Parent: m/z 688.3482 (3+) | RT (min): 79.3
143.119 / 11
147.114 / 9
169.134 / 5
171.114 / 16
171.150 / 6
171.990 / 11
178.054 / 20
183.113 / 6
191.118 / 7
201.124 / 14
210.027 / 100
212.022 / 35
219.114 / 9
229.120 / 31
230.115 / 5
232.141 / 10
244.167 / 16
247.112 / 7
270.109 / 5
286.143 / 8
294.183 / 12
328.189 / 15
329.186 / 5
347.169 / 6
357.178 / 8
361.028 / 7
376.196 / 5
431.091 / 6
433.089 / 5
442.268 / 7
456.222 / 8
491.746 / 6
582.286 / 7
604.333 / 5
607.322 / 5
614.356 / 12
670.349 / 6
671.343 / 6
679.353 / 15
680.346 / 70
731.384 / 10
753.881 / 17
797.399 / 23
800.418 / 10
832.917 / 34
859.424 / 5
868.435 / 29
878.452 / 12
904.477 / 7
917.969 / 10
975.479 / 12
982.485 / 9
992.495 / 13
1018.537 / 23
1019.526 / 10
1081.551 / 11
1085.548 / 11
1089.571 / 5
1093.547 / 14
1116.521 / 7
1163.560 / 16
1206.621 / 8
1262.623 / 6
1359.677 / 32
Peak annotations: 147.114: y1 +K; 244.167: y2 +P; 604.333: y6; 904.477: y9 +KGD; 1163.560: y12 +GSD; 582.286: y12^2; 1262.623: y13 +V; 1359.677: y14 +P; 680.346: y14^2; 753.881: y15^2 +F; 797.399: y16^2 +S; 832.917: y17^2 +A; 868.435: y18^2 +A; 917.969: y19^2 +V; 975.479: y20^2 +D; 229.120: b2 +ID; 328.189: b3 +V; 671.343: y14-18^2; 859.424: y18-18^2; 201.124: a2; 143.119: internal-VA-28; 171.114: internal-VA; 230.115: internal-AAS; 286.143: internal-DVA; 329.186: internal-VAAS; 357.178: internal-DVAA
Proposed peptides:
#1 IDVAASFPVGSDKGDTTASPK (very strong)
PTMs: none
Formula: C89H143N23O33
Monoisotopic mass: 2062.0219 Da
Explained intensity: 47%
Cleavages seen: 13 of 20
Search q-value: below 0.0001

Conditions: Proteins were proteolysed with trypsin. The spectra were recorded on Q Exactive.